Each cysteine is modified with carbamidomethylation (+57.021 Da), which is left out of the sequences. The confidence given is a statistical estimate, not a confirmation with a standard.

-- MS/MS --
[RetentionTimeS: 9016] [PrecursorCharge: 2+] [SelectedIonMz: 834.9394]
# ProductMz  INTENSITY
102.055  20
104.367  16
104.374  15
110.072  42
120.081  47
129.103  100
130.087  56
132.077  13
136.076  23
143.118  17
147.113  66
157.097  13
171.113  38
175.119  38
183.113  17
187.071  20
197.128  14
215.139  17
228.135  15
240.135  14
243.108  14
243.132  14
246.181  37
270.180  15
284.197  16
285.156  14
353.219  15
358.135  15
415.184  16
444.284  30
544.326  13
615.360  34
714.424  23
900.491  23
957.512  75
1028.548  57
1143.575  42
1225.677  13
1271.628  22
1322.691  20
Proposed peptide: LGLNQDAGGEVAANLAR [99%]
Modifications: none
Monoisotopic mass: 1667.8591 Da
Precursor mass error: +3.1 ppm
Matched intensity: 40%
Protein: Flagellar secretion chaperone FliS (fliS, A0ABR4RIS0)
Residues: 78-94
Measured neutral mass: 1667.864 Da
Order not fixed by the main ion series: L1-G2, G9-E10, A13-A16
Labelled peaks:
m/z 102.055: E immonium
m/z 143.118: a2
m/z 171.113: b2
m/z 175.119: y1
m/z 284.197: b3
m/z 285.156: int(GLN)
m/z 358.135: int(NQD)
m/z 544.326: y5
m/z 615.360: y6
m/z 714.424: y7
m/z 900.491: y9
m/z 957.512: y10
m/z 1028.548: y11
m/z 1143.575: y12
m/z 1271.628: y13

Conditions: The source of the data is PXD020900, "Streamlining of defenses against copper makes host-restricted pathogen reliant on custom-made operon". Sample organism: Bordetella bronchiseptica. Experimental condition: material: cells; medium: Stainer-Scholte medium. The protein sample was treated with trypsin for digestion. MS/MS acquired on Q Exactive.